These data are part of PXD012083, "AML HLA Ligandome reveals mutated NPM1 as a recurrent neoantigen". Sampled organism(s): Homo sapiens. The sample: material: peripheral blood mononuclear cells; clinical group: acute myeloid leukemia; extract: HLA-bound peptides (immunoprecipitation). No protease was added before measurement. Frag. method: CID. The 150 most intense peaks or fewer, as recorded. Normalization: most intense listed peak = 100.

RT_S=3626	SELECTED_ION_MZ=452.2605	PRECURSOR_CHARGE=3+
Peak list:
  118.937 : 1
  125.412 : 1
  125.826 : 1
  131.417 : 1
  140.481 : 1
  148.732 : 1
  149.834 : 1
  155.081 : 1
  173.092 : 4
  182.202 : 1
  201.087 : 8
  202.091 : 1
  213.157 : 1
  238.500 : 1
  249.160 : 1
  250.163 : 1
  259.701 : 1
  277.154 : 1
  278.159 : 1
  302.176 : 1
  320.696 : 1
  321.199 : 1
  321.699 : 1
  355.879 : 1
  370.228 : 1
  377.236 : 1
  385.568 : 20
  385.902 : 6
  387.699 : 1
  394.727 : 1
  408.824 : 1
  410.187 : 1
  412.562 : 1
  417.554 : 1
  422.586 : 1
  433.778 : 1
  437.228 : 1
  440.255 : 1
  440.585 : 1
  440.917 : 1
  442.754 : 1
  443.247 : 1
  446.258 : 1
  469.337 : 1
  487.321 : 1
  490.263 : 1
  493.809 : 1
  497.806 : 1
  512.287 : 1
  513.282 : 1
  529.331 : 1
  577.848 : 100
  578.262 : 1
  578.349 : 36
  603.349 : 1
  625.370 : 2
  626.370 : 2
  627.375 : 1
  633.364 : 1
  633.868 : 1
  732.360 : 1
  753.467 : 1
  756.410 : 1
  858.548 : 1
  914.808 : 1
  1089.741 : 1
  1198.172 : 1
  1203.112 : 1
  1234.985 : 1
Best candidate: AEVARLLLEAQAA
How sure: possible
Observed mass: 1353.760 Da
Interpreted peaks: a2 at 173.09, b2 at 201.09, b2 isotope at 202.09, b6(2+) at 320.70, b7(2+) at 377.24, y11(3+) at 385.57, y11(3+) isotope at 385.90, b8(2+) at 433.78, prec-H2O(3+) at 446.26, y11(2+) at 577.85, y11(2+) isotope at 578.35, b12(2+) at 633.36, b12(2+) isotope at 633.87, b7 at 753.47